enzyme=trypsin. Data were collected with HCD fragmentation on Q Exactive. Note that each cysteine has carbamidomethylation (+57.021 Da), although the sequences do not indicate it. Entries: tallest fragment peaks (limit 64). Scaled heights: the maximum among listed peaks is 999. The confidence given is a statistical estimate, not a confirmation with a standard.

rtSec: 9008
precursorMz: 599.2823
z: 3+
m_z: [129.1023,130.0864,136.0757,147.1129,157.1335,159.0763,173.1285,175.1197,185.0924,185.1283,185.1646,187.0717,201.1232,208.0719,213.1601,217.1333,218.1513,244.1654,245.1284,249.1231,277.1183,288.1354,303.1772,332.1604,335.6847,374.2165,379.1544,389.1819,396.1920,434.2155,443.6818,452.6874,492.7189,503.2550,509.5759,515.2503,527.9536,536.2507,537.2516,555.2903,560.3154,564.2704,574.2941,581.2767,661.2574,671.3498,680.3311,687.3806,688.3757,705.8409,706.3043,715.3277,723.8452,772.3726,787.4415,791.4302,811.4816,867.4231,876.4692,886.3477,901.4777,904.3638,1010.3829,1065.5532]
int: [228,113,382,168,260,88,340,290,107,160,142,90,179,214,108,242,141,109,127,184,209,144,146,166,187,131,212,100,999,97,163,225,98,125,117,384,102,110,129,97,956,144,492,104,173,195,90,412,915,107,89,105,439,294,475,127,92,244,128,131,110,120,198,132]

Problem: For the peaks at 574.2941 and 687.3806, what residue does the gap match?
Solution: The difference is 113.0865, which corresponds to leucine or isoleucine (L/I), residue mass 113.0841.

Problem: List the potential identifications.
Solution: M[Oxidation]ANEGAAYADVLAEAQR (secure, 99%)

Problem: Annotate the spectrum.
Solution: {"y5": 574.2941, "y14-NH3++": 723.8452, "y6": 687.3806, "Imm-Y": 136.0757, "y1": 175.1197, "b10": 1010.3829, "y6-NH3++": 335.6847, "b7": 661.2574, "y2": 303.1772, "y3": 374.2165, "y4": 503.2550, "y8": 901.4777}

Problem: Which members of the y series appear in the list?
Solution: y1, y2, y3, y4, y5, y6 and y8.